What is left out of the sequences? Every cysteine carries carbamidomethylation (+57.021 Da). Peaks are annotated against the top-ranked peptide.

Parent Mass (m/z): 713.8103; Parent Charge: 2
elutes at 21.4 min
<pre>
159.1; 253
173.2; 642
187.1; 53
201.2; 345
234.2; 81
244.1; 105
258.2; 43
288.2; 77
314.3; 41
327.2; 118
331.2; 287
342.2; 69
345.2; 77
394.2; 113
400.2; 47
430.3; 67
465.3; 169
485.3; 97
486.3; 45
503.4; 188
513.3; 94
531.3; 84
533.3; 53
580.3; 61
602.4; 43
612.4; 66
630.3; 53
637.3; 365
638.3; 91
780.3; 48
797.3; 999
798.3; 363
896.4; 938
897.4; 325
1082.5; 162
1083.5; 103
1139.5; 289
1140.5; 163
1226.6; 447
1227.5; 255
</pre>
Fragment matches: y(2) +SK at 234.2, y(3) +C at 394.2, y(4) +A at 465.3, y(5) +D at 580.3, y(6) +G at 637.3, y(7) +C at 797.3, y(8) +V at 896.4, y(9) +W at 1082.5, y(10) +G at 1139.5, y(11) +S at 1226.6, b(2) +SL at 201.2, b(3) +S at 288.2, b(4) +G at 345.2, b(5) +W at 531.3, b(6) +V at 630.3, y(7)-NH3 at 780.3, b(4)-H2O at 327.2, b(5)-H2O at 513.3, b(6)-H2O at 612.4, a(2) at 173.2, a(5) at 503.4, a(6) at 602.4, imm(W) at 159.1, y(6) M+1 at 638.3, y(7) M+1 at 798.3, y(8) M+1 at 897.4, y(9) M+1 at 1083.5, y(10) M+1 at 1140.5, y(11) M+1 at 1227.5
Sequences that fit: {"SLSGWVCGDACSK": "99%"}
Modifications: only the fixed ones
Precursor mass error: +3.1 ppm
Bonds covered: 10 of 12
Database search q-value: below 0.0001
Protein match: Geranylgeranyl reductase (Nmar_1514, A9A4V6)
Position in protein: 47-59
Precursor neutral mass: 1425.606 Da
Residues the ladder does not order: S1-L2, S12-K13

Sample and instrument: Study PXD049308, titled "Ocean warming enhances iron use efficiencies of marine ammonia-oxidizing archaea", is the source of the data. The biological source of the sample is Nitrosopumilus maritimus SCM1. Recorded for this sample: strain: SCM1; material: whole cells; medium: trace metal clean medium with 1 mM ammonia. Protease: trypsin. The spectra were recorded on Orbitrap Fusion. Expect fragment mass errors of up to 0.5 m/z.